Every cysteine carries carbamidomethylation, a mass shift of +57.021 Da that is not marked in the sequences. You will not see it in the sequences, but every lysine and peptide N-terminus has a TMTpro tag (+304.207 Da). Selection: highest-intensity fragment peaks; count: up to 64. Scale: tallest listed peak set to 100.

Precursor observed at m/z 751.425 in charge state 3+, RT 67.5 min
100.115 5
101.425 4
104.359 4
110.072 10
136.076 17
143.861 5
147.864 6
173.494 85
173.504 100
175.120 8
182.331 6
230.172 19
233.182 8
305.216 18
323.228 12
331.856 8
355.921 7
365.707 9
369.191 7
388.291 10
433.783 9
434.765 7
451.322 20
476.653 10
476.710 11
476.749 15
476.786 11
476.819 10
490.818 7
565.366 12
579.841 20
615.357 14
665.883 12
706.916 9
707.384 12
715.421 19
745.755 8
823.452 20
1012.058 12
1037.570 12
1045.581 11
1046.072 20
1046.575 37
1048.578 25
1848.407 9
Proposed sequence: EKYEATVEENK
Confidence: 99%
Other possibilities: none
Formula: C81[13C]21H165N17[15N]6O32
Monoisotopic mass: 2251.2518 Da
Source protein: c-Myc-binding protein (Mycbp, Q9EQS3)
Position in protein: 74-84
Neutral mass: 2251.253 Da
Fragment annotation:
m/z 579.84: b(4) 2+
m/z 823.45: y(4)
m/z 451.32: y(1)
m/z 715.42: b(7) 2+
m/z 305.22: tag ion
m/z 136.08: imm. Y
m/z 615.36: b(5) 2+
m/z 665.88: b(6) 2+
m/z 565.37: y(2)
m/z 433.78: b(2) 2+
m/z 745.76: p-NH3 3+

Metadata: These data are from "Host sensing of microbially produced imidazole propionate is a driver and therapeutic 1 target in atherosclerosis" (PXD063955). Source species: Mus musculus. Enzyme: trypsin. Setup: Orbitrap Fusion, HCD.